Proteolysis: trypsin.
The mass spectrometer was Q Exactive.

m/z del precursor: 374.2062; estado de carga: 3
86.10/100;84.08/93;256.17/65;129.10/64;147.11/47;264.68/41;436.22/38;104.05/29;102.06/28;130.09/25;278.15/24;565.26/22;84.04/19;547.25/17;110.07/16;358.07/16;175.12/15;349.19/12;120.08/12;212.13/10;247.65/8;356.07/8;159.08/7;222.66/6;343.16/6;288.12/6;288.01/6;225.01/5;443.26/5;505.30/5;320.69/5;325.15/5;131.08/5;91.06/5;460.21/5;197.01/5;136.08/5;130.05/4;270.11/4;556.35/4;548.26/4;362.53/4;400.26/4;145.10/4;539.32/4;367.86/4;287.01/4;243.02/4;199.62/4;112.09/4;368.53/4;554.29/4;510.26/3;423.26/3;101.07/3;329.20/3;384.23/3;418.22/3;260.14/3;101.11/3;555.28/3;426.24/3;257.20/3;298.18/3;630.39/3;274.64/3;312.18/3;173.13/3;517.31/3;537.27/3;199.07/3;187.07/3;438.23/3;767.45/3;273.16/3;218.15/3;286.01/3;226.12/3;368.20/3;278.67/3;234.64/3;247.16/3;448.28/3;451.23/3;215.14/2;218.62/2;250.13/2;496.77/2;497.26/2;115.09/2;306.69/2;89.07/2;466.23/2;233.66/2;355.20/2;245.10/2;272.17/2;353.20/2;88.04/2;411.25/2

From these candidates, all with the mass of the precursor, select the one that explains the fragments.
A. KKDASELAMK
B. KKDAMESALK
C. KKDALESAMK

C.

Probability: 0.99
Annotated peaks:
- L/I immonium, 86.10
- K-NH3 immonium, 84.08
- b2++, 129.10
- y1+, 147.11
- y4+, 436.22
- M immonium, 104.05
- E immonium, 102.06
- y1-NH3+, 130.09
- y2+, 278.15
- y5+, 565.26
- E-H2O immonium, 84.04
- y5-H2O+, 547.25
- y3+, 349.19
- int(SA), 159.08
- int(ESA), 288.12
- b4+, 443.26
- int(SA-CO), 131.08
- int(ESA-H2O), 270.11
- b5+, 556.35
- b5-NH3+, 539.32
- p-NH3+++, 368.53
- y2-H2O+, 260.14
- a1+, 101.11
- b4-NH3+, 426.24
- b2+, 257.20
- int(DA), 187.07
- p-H2O+++, 368.20
- b5++, 278.67
- y4++, 218.62
- b3-NH3+, 355.20
- D immonium, 88.04